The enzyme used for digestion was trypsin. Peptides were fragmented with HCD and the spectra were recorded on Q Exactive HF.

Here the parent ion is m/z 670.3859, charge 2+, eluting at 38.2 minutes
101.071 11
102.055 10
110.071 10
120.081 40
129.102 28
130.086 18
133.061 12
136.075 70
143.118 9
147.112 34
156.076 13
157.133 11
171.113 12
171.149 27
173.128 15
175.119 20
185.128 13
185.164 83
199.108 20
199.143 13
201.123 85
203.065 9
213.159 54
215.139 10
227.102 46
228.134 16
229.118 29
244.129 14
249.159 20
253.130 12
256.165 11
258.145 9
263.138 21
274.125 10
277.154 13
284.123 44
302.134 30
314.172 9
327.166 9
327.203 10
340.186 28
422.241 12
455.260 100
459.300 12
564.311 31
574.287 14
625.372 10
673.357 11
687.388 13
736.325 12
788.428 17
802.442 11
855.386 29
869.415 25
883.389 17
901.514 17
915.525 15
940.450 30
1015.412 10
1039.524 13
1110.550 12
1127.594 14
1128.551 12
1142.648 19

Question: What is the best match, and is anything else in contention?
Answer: LVPELYAVPPNK - near certain

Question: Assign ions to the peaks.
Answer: 102.055 -> Imm-E; 129.102 -> y1-H2O; 130.086 -> y1-NH3; 136.075 -> Imm-Y; 147.112 -> y1; 185.164 -> a2; 213.159 -> b2; 244.129 -> y2-NH3; 340.186 -> int PEL; 455.260 -> y4; 564.311 -> y10^2+; 574.287 -> int PELYA; 673.357 -> int PELYAV; 788.428 -> y7; 901.514 -> y8

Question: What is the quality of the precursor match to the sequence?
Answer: m/z calculated: 670.3846. Resulting error: +1.9 ppm.

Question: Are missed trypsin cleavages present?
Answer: None were missed.

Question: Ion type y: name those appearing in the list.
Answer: y1, y4, y7, y8 and y10.